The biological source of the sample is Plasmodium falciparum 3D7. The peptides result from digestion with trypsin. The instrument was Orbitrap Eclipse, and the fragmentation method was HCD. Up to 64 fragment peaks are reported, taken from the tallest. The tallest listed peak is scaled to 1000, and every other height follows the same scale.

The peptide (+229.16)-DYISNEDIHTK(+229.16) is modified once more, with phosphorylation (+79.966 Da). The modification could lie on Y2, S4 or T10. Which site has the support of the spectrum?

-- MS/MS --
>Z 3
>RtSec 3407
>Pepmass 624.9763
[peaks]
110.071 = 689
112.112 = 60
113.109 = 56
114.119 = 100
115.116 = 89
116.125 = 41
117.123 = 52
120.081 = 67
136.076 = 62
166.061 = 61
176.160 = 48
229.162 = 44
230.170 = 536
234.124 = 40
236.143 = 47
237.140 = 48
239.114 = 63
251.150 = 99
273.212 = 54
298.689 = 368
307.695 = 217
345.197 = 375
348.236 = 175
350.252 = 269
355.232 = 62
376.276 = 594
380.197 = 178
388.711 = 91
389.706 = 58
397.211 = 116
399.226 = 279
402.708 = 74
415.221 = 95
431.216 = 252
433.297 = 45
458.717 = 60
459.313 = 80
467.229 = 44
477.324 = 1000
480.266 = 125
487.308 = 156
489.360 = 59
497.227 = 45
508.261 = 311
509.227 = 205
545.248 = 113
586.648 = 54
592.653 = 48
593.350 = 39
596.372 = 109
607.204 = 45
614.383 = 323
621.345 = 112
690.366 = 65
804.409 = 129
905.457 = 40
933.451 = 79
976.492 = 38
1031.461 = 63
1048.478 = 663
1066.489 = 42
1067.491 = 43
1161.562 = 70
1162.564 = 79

The site is S4, and the peptide is written (+229.16)-DYIS(+79.97)NEDIHTK(+229.16). It is S4, and not Y2, that fits b2 at 508.261 and b3 at 621.345. The ions y3^2+ at 307.695, y2 at 477.324 and y3 at 614.383 fit S4 and not T10.

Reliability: 0.99
Assignments:
- H immonium, 110.071
- Y immonium, 136.076
- whole tag, 230.170
- HT internal, 239.114
- IH internal, 251.150
- y3-H2O^2+, 298.689
- y3^2+, 307.695
- b1, 345.197
- y4-H2O^2+, 355.232
- y1, 376.276
- y2-H2O, 459.313
- y2, 477.324
- a2, 480.266
- b2, 508.261
- a3, 593.350
- y3-H2O, 596.372
- y3, 614.383
- b3, 621.345
- b4-H3PO4, 690.366
- b5-H3PO4, 804.409
- b6-H3PO4, 933.451
- b7-H3PO4, 1048.478
- b8-H3PO4, 1161.562
- b8-H3PO4 isotope, 1162.564